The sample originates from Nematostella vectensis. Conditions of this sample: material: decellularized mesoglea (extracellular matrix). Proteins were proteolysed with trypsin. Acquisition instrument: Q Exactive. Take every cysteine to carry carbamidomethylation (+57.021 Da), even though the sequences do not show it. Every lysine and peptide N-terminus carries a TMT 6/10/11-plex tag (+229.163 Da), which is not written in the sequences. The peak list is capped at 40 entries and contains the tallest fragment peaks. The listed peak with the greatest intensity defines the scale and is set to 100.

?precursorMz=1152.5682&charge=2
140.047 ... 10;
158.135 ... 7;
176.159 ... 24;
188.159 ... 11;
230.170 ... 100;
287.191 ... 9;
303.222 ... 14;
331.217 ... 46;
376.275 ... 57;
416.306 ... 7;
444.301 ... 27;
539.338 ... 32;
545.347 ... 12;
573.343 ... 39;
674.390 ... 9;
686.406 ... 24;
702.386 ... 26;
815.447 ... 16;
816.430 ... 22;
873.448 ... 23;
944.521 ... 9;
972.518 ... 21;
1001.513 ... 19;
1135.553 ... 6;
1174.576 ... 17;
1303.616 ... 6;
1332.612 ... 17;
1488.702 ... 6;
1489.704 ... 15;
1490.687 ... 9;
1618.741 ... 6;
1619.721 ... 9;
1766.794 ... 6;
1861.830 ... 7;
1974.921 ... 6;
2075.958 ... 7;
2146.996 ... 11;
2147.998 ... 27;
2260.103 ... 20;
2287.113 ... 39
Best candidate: TLEENGVSDEGEEFYK
ID confidence: 0.99
Formula: C95[13C]8H156N20[15N]2O37 | Mass error: +0.3 ppm | Cleavages seen: 13 of 15 | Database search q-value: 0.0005 | Protein match: Cytochrome b5 domain-containing protein 1 (NEMVEDRAFT_v1g236523, A7RPP8) | Location: 182-197 | Protein's organism: Nematostella vectensis | Observed mass: 2303.122 Da | Residues the ladder does not order: S8-D9, G11-E12
Marked peaks: 230.170 is whole tag | 303.222 is a1+ | 331.217 is b1+ | 376.275 is y1+ | 416.306 is a2+ | 444.301 is b2+ | 539.338 is y2+ | 545.347 is a3+ | 573.343 is b3+ | 674.390 is a4+ | 686.406 is y3+ | 702.386 is b4+ | 815.447 is y4+ | 816.430 is b5+ | 873.448 is b6+ | 944.521 is a7+ | 972.518 is b7+ | 1001.513 is y6+ | 1174.576 is b9+ | 1303.616 is b10+ | 1332.612 is y9+ | 1488.702 is y11+